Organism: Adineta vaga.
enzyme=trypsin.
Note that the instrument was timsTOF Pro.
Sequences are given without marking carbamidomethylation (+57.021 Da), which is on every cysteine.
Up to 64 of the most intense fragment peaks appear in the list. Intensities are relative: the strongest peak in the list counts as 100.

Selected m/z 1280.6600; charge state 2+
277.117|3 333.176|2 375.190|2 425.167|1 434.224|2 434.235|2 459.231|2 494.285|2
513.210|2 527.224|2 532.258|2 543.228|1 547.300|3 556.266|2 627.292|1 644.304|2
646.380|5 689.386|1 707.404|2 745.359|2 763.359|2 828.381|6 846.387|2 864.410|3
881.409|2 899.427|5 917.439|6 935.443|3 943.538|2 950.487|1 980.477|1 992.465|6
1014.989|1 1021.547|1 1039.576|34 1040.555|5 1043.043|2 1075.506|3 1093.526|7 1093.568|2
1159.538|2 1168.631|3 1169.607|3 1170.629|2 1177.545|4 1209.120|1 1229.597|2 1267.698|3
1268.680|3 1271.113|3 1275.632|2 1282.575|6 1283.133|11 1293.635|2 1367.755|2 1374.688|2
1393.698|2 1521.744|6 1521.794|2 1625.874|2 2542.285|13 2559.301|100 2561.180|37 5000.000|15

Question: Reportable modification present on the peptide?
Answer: None.

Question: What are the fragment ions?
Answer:
- 333.18: y3
- 375.19: b4
- 434.22: y4
- 547.30: y5
- 644.30: b6-H2O
- 646.38: y6
- 745.36: b7-H2O
- 763.36: b7
- 846.39: b8-H2O
- 864.41: b8
- 917.44: b9-H2O
- 935.44: b9
- 992.47: b10
- 1039.58: y10
- 1043.04: y20 2+
- 1075.51: b11-H2O
- 1093.53: b11
- 1093.57: y21 2+
- 1168.63: y11
- 1267.70: y12
- 1275.63: b13-H2O
- 1293.64: b13
- 1374.69: b14-H2O
- 1521.74: b15
- 1625.87: y16

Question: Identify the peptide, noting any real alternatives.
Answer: SSTVTWTTAGTTVVEPPQAVITDAK [99%]

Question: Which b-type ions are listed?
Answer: b4, b7, b8, b9, b10, b11, b13 and b15.

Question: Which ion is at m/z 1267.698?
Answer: m/z 1267.698 represents y12, namely the last 12 residues (VEPPQAVITDAK), charge 1+.

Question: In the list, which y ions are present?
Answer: y3, y4, y5, y6, y10, y11, y12, y16, y20 and y21.